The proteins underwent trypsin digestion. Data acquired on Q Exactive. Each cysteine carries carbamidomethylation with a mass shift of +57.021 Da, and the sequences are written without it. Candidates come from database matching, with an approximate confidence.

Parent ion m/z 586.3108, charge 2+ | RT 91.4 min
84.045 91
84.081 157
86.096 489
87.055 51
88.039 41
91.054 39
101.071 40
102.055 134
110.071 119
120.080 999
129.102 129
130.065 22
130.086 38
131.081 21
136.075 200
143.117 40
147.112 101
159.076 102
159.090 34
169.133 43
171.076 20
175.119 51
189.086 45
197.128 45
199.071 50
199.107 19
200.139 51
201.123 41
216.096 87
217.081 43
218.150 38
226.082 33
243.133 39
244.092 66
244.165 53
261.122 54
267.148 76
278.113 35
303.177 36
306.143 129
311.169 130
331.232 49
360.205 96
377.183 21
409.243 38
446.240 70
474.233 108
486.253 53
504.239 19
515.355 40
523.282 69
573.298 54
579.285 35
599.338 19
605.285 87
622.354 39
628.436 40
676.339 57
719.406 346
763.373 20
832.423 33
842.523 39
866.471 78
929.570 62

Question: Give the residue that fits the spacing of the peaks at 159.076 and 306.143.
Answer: Taking the difference yields 147.067, in agreement with phenylalanine (F), residue mass 147.068.

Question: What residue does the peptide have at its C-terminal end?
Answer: The residue is lysine (K).

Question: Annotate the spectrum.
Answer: 147.11 is y1 +K, 409.24 is y3 +YV, 523.28 is y4 +N, 622.35 is y5 +V, 719.41 is y6 +P, 360.21 is y6^2, 866.47 is y7 +F, 159.08 is b2 +TG, 306.14 is b3 +F, 763.37 is b7, 129.10 is y1-H2O, 130.09 is y1-NH3, 131.08 is a2, 169.13 is PV-CO internal, 197.13 is PV internal, 278.11 is NY internal, 311.17 is PVN internal, 377.18 is VNY internal, 474.23 is PVNY internal, 573.30 is PVNYV internal, 84.08 is immonium K-NH3, 87.06 is immonium N, 120.08 is immonium F, 136.08 is immonium Y

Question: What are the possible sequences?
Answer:
- TGFFPVNYVK: confident

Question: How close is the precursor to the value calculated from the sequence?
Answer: That is an error of -0.3 ppm, since the calculated m/z is 586.3109.

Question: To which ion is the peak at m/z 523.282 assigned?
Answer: The ion y4 accounts for m/z 523.282: the last 4 residues (NYVK), charge 1+.